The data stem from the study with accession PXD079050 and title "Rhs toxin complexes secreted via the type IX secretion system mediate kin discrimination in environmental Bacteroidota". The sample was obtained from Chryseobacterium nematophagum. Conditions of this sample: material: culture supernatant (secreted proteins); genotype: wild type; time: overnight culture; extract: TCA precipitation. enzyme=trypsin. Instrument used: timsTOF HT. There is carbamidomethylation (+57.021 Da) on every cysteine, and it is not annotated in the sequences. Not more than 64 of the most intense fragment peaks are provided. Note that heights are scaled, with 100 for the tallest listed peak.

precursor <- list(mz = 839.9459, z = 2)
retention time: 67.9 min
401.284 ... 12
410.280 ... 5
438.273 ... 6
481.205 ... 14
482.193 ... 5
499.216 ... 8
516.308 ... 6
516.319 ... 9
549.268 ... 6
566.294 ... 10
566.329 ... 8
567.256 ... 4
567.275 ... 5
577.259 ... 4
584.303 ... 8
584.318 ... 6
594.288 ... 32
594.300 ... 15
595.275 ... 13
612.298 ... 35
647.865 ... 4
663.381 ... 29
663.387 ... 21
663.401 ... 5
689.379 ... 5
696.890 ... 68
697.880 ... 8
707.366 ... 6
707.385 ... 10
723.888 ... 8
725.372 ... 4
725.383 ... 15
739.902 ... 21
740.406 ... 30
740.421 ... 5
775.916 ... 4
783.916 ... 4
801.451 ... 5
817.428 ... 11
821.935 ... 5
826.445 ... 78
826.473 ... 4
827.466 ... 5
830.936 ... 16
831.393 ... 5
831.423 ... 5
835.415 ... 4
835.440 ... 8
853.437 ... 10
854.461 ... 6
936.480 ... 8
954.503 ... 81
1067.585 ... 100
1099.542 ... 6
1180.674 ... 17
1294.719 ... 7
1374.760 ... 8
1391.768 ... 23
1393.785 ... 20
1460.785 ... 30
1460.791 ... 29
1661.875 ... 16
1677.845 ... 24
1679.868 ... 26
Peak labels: 401.28 is y3; 516.32 is y4; 663.38 is y5; 826.45 is y6; 954.50 is y7; 1067.59 is y8; 1180.67 is y9; 1294.72 is y10; 647.87 is y10(2+); 1391.77 is y11; 739.90 is y12(2+); 499.22 is b5; 612.30 is b6; 725.38 is b7; 853.44 is b8; 936.48 is y7-18; 1460.79 is y12-18; 481.21 is b5-18; 482.19 is b5-17; 594.29 is b6-18; 595.28 is b6-17; 707.37 is b7-18; 835.44 is b8-18; 584.30 is a6; 830.94 is prec-18(2+); 831.42 is prec-17(2+); 438.27 is internal-PNIL; 566.33 is internal-PNILQ; 740.41 is y12(2+) isotope
Rank 1: EASPNILQYFDILR
Conf.: 99%
Alternative assignments: n/a
Calculated mass: 1677.8726 Da
Matched intensity: 62%
Backbone bonds with an ion: 10 of 13
Protein: 4-hydroxy-tetrahydrodipicolinate synthase (dapA, A0A3M7LAL7)
Residues whose order the peaks leave open: E1-A2, I12-R14